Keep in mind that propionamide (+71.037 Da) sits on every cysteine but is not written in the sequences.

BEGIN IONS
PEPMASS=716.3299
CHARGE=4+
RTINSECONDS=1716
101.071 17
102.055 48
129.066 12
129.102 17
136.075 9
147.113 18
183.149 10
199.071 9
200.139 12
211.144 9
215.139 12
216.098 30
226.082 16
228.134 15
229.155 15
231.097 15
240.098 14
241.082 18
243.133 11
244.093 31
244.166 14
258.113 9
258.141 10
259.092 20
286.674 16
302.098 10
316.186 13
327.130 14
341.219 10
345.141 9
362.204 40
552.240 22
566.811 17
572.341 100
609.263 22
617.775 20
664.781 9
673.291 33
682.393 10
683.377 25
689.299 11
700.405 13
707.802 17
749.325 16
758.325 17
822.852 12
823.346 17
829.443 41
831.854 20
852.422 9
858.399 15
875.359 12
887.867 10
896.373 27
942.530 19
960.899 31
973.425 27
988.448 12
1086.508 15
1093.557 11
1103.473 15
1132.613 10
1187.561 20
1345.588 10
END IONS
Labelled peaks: 147.113 y1 +K | 362.204 y3 +SQ | 572.341 y5 +PL | 286.674 y5^2+ | 700.405 y6 +Q | 829.443 y7 +E | 942.530 y8 +I | 302.098 b3 +ADD | 552.240 b5 +LH | 689.299 b6 +H | 875.359 b8 +GE | 988.448 b9 +I | 1103.473 b10 +D | 609.263 b11^2+ +N | 1345.588 b12 +Q | 673.291 b12^2+ | 831.854 b15^2+ +STE | 896.373 b16^2+ +E | 960.899 b17^2+ +E | 129.102 y1-H2O | 258.141 y2-NH3 | 682.393 y6-H2O | 683.377 y6-NH3 | 664.781 b12-NH3^2+ | 707.802 b13-H2O^2+ | 758.325 b14-H2O^2+ | 822.852 b15-H2O^2+ | 823.346 b15-NH3^2+ | 887.867 b16-NH3^2+ | 183.149 int. PL-CO | 211.144 int. PL | 215.139 int. EI-CO | 216.098 int. QS | 231.097 int. TE | 241.082 int. EE-H2O | 243.133 int. EI | 259.092 int. EE | 101.071 Q immonium | 102.055 E immonium
Best hit: ADDLHHGEIDNQSTEEEIEQPLSQK
Confidence in the match: 99%
Alternatives: none
Elemental formula: C118H184N34O49 | Calculated mass: 2861.2951 Da | Backbone bonds with an ion: 16 of 24

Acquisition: Digestion of the proteins employed trypsin. The experiment used Q Exactive as its mass spectrometer.